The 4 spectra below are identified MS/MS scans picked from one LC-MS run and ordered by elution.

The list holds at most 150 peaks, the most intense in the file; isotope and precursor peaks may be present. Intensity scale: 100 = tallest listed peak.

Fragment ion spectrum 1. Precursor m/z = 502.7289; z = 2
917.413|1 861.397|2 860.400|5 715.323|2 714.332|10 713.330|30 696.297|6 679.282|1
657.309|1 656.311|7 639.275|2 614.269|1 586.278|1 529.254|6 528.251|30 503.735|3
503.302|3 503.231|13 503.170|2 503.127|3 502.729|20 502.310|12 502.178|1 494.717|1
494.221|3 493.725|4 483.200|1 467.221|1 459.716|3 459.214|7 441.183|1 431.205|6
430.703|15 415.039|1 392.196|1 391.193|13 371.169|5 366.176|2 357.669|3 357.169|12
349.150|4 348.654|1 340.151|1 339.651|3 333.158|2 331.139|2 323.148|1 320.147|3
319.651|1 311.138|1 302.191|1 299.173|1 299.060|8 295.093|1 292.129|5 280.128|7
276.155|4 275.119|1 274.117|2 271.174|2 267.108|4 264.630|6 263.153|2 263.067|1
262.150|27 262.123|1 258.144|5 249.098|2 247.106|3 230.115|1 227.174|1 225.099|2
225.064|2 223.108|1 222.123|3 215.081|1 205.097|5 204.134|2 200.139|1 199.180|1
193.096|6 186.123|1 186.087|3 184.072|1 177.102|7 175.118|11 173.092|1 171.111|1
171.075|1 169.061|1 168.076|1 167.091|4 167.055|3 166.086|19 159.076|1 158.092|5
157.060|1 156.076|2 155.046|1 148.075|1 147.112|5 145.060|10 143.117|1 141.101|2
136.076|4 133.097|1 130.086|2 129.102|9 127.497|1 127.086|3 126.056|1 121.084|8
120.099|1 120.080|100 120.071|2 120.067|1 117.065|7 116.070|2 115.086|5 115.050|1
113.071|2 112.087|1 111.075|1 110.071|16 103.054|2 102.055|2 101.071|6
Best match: SGFGQHESR
Estimated confidence: very high, 99%
Modified residues: none | Protein: Filaggrin-2 (FLG2, Q5D862) | Protein's organism: Homo sapiens | Observed mass: 1003.443 Da | Cleavage: one end was not made by the enzyme
Explained peaks:
| m/z | ion |
|---|---|
| 175.12 | y1 |
| 262.15 | y2 |
| 391.19 | y3 |
| 528.25 | y4 |
| 264.63 | y4++ |
| 656.31 | y5 |
| 713.33 | y6 |
| 357.17 | y6++ |
| 860.40 | y7 |
| 430.70 | y7++ |
| 917.41 | y8 |
| 459.21 | y8++ |
| 145.06 | b2 |
| 292.13 | b3 |
| 349.15 | b4 |
| 614.27 | b6 |
| 158.09 | y1-NH3 |
| 319.65 | y5-H2O++ |
| 320.15 | y5-NH3++ |
| 348.65 | y6-NH3++ |
| 274.12 | b3-H2O |
| 331.14 | b4-H2O |
| 117.07 | a2 |
| 493.73 | precursor-H2O++ |
| 502.73 | precursor++ |
| 177.10 | int. GF-CO |
| 186.09 | int. GQ |
| 205.10 | int. GF |
| 249.10 | int. HE-H2O |
| 267.11 | int. HE |
| 323.15 | int. GQH |
| 101.07 | imm. Q |
| 102.06 | imm. E |
| 110.07 | imm. H |
| 112.09 | imm. R-NH3 |
| 120.08 | imm. F |
| 111.08 | imm. H 13C |
| 121.08 | imm. F 13C |
| 263.15 | y2 13C |
| 275.12 | b3-H2O 13C |
| 357.67 | y6++ 13C |
| 392.20 | y3 13C |
| 431.21 | y7++ 13C |
| 459.72 | y8++ 13C |
| 503.23 | precursor++ 13C |
| 503.74 | precursor++ 13C2 |
| 529.25 | y4 13C |
| 657.31 | y5 13C |
| 714.33 | y6 13C |
| 861.40 | y7 13C |

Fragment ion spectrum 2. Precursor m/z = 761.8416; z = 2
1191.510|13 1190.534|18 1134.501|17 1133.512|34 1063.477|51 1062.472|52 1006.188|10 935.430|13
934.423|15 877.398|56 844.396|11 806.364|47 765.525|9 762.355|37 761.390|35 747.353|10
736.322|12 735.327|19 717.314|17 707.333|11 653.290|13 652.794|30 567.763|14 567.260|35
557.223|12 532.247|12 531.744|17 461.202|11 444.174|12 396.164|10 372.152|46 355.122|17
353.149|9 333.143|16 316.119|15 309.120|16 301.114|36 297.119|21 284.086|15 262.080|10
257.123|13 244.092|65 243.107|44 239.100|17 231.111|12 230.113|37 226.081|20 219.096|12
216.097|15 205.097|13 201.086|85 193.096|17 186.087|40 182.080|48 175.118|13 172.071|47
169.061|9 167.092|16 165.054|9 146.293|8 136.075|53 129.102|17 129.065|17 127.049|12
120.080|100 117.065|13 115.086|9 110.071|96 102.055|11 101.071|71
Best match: FGQGAHHAAGQAGNEA
Estimated confidence: very high, 98%
Modified residues: none | Protein: Suprabasin (SBSN, Q6UWP8) | Protein's organism: Homo sapiens | Observed mass: 1521.669 Da | Cleavage: one end was not made by the enzyme
Explained peaks:
| m/z | ion |
|---|---|
| 219.10 | y2 |
| 333.14 | y3 |
| 461.20 | y5 |
| 717.31 | y8 |
| 205.10 | b2 |
| 735.33 | b7 |
| 806.36 | b8 |
| 877.40 | b9 |
| 934.42 | b10 |
| 1062.47 | b11 |
| 531.74 | b11++ |
| 1133.51 | b12 |
| 567.26 | b12++ |
| 1190.53 | b13 |
| 652.79 | b14++ |
| 201.09 | y2-H2O |
| 316.12 | y3-NH3 |
| 372.15 | y4-H2O |
| 444.17 | y5-NH3 |
| 707.33 | a7 |
| 129.07 | int. GA |
| 172.07 | int. GN |
| 186.09 | int. GQ |
| 216.10 | int. NE-CO |
| 226.08 | int. NE-H2O |
| 243.11 | int. GQG |
| 244.09 | int. NE |
| 257.12 | int. QGA |
| 301.11 | int. GNE |
| 101.07 | imm. Q |
| 102.06 | imm. E |
| 110.07 | imm. H |
| 120.08 | imm. F |
| 532.25 | b11++ 13C |
| 567.76 | b12++ 13C |
| 653.29 | b14++ 13C |
| 935.43 | b10 13C |
| 1063.48 | b11 13C |

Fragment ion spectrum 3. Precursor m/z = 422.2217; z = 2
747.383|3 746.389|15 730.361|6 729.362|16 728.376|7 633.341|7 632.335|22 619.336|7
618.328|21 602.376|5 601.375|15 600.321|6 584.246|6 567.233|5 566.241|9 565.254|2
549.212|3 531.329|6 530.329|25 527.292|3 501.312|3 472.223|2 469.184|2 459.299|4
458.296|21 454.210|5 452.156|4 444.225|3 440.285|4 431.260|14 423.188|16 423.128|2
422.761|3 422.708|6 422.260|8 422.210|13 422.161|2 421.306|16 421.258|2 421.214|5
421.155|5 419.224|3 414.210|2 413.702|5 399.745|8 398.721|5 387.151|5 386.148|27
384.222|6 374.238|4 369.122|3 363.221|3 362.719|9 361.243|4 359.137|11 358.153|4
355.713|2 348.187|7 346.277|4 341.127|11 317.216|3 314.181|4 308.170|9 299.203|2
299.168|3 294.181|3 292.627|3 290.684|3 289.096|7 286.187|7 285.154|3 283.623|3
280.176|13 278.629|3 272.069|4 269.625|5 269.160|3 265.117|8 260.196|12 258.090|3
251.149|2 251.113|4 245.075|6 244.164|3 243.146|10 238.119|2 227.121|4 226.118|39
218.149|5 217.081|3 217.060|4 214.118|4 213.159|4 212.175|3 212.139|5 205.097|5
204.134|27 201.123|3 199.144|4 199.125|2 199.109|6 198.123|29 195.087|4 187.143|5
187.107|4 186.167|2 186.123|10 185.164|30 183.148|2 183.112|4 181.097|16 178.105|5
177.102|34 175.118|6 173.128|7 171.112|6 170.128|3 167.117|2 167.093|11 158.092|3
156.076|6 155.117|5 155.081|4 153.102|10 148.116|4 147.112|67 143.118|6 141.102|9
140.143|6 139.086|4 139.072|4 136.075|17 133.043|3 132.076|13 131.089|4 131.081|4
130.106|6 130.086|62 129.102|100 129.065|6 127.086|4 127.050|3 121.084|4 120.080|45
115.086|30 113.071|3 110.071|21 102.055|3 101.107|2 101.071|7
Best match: PQC(cam)PTIK
Estimated confidence: very high, 99%
Modified residues: carbamidomethylation on C3 | Protein: Cathepsin B (CTSB, P07858) | Protein's organism: Homo sapiens | Observed mass: 842.429 Da | Cleavage: one end was not made by the enzyme
Explained peaks:
| m/z | ion |
|---|---|
| 147.11 | y1 |
| 260.20 | y2 |
| 361.24 | y3 |
| 458.30 | y4 |
| 618.33 | y5 |
| 746.39 | y6 |
| 226.12 | b2 |
| 386.15 | b3 |
| 584.25 | b5 |
| 129.10 | y1-H2O |
| 130.09 | y1-NH3 |
| 440.29 | y4-H2O |
| 600.32 | y5-H2O |
| 728.38 | y6-H2O |
| 729.36 | y6-NH3 |
| 369.12 | b3-NH3 |
| 566.24 | b5-H2O |
| 198.12 | a2 |
| 358.15 | a3 |
| 341.13 | int. C(cam)PT-H2O |
| 359.14 | int. C(cam)PT |
| 472.22 | int. C(cam)PTI |
| 101.07 | imm. Q |
| 101.11 | imm. K |
| 133.04 | imm. C(cam) |
| 130.11 | y1-H2O 13C |
| 131.09 | y1-NH3 13C |
| 148.12 | y1 13C |
| 199.13 | a2 13C |
| 227.12 | b2 13C |
| 387.15 | b3 13C |
| 459.30 | y4 13C |
| 619.34 | y5 13C |
| 730.36 | y6-NH3 13C |

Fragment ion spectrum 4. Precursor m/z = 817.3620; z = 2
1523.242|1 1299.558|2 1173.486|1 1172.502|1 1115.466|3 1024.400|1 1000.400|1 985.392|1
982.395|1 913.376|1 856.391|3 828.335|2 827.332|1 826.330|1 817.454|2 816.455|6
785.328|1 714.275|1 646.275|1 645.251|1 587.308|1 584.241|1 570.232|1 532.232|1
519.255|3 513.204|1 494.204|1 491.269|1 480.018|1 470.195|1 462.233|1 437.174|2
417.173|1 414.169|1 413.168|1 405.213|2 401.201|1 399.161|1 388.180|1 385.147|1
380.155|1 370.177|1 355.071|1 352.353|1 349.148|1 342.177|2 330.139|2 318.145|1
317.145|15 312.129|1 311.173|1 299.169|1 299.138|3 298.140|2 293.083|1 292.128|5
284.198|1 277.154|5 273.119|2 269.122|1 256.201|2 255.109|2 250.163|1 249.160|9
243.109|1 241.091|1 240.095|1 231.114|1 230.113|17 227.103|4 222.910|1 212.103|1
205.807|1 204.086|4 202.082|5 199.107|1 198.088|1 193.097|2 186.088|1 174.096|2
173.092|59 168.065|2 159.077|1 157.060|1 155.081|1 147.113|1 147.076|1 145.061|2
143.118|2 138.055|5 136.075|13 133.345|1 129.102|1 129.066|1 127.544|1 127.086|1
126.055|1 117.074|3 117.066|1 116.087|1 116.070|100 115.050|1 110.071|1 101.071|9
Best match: LYQGGPGGGSGGGGSGASGGP
Estimated confidence: high, 90%
Modified residues: none | Protein: Heat shock-related 70 kDa protein 2 (HSPA2, P54652) | Protein's organism: Homo sapiens | Observed mass: 1632.709 Da | Cleavage: one end was not made by the enzyme
Explained peaks:
| m/z | ion |
|---|---|
| 116.07 | y1 |
| 173.09 | y2 |
| 230.11 | y3 |
| 317.15 | y4 |
| 388.18 | y5 |
| 532.23 | y7 |
| 646.28 | y9 |
| 1115.47 | y16 |
| 277.15 | b2 |
| 405.21 | b3 |
| 462.23 | b4 |
| 519.26 | b5 |
| 155.08 | y2-H2O |
| 212.10 | y3-H2O |
| 299.14 | y4-H2O |
| 1000.40 | y15-H2O |
| 856.39 | b10-H2O |
| 1299.56 | b17-H2O |
| 249.16 | a2 |
| 115.05 | int. GG |
| 117.07 | int. GS-CO |
| 129.07 | int. GA |
| 145.06 | int. GS |
| 159.08 | int. AS |
| 186.09 | int. QG |
| 202.08 | int. GGS |
| 243.11 | int. QGG |
| 269.12 | int. GGPG |
| 273.12 | int. GSGA |
| 292.13 | int. YQ |
| 349.15 | int. YQG |
| 101.07 | imm. Q |
| 136.08 | imm. Y |
| 117.07 | y1 13C |
| 174.10 | y2 13C |
| 231.11 | y3 13C |
| 250.16 | a2 13C |
| 318.15 | y4 13C |

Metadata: Sample source (organism): Homo sapiens. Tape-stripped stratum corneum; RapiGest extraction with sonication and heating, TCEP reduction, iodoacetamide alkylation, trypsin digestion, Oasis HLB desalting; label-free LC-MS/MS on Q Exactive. Enzyme used for proteolysis: trypsin. The instrument was Q Exactive, and the fragmentation method was HCD.